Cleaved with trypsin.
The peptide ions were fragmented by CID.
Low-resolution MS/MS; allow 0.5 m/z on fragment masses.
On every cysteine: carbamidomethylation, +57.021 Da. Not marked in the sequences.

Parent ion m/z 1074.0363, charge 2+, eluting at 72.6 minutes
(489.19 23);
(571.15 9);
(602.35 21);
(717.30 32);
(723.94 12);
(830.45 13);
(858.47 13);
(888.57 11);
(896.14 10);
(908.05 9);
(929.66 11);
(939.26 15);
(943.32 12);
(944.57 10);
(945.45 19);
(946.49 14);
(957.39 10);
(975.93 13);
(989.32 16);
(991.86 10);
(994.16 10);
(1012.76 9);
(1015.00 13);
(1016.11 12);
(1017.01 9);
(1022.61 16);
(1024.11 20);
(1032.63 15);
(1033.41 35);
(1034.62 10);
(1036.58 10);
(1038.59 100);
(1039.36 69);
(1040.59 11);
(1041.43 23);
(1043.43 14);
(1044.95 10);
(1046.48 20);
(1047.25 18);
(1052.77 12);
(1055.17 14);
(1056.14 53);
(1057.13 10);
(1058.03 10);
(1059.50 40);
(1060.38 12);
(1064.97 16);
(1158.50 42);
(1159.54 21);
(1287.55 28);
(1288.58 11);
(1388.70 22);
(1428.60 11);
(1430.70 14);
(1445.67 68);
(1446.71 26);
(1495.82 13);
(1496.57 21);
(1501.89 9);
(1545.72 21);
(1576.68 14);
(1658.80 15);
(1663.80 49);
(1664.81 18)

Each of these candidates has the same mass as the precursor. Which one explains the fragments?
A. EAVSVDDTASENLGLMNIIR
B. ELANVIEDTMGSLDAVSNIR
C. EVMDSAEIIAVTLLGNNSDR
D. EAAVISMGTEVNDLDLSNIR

The answer is D. The number of matched b and y ions is 5 for A, 2 for B, 5 for C and 18 for D.

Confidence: near certain
Fragment annotation: [(489.19, "y4"), (602.35, "y5"), (717.30, "y6"), (830.45, "y7"), (945.45, "y8"), (946.49, "y8 13C"), (989.32, "b10"), (1059.50, "y9"), (1060.38, "y9 13C"), (1064.97, "precursor-H2O^2"), (1158.50, "y10"), (1159.54, "y10 13C"), (1287.55, "y11"), (1288.58, "y11 13C"), (1388.70, "y12"), (1430.70, "b14"), (1445.67, "y13"), (1446.71, "y13 13C"), (1545.72, "b15"), (1576.68, "y14"), (1658.80, "b16"), (1663.80, "y15"), (1664.81, "y15 13C")]